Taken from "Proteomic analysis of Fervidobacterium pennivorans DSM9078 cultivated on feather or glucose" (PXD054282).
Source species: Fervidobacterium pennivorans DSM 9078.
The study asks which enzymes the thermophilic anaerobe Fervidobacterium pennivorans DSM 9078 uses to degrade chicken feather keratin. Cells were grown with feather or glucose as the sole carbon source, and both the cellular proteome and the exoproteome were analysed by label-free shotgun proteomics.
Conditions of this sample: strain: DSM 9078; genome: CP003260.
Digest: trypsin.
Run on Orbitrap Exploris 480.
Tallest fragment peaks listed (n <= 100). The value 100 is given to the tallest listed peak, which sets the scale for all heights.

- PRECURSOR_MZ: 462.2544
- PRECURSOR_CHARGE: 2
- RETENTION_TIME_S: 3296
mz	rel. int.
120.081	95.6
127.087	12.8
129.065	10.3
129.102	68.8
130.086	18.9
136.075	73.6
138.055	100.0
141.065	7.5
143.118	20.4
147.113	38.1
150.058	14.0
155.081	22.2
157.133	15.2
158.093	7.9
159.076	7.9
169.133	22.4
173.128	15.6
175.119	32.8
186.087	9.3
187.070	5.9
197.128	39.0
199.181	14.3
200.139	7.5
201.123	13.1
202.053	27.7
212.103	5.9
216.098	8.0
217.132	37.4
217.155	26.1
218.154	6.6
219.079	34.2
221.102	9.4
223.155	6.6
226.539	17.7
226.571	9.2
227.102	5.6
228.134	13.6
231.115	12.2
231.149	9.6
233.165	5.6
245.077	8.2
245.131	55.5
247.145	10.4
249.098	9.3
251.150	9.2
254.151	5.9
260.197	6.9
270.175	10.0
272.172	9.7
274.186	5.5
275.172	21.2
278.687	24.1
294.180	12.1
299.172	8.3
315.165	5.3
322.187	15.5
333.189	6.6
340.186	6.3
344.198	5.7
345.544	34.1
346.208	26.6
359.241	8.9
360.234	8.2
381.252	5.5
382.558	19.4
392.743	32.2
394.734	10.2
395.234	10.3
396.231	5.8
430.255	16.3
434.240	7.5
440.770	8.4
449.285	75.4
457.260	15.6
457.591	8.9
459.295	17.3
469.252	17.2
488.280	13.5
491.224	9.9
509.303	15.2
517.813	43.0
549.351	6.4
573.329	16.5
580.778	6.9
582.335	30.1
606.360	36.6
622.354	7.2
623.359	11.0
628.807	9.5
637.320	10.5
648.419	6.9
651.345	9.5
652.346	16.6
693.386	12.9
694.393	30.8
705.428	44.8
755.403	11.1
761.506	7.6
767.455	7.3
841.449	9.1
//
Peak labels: y1 +K at 147.11 | y3 +GA at 275.17 | y4 +A at 346.21 | y5 +L at 459.30 | y6 +F at 606.36 | y7 +V at 705.43 | b2 +AM(ox) at 219.08 | y1-18 at 129.10 | y1-17 at 130.09 | y2-18 at 200.14 | y2-17 at 201.12 | b2-64 at 155.08 | b3-64 at 254.15 | prec-64^2 at 430.26 | F immonium at 120.08
Possible sequences:
  AM(ox)VFLAGAK (0.99)
Modified residues: oxidation on M2 | Mass error: -0.4 ppm | Matched intensity: 25% | Protein's organism: Fervidobacterium pennivorans | Measured neutral mass: 922.494 Da | Order not fixed by the main ion series: A1-M2, G7-A8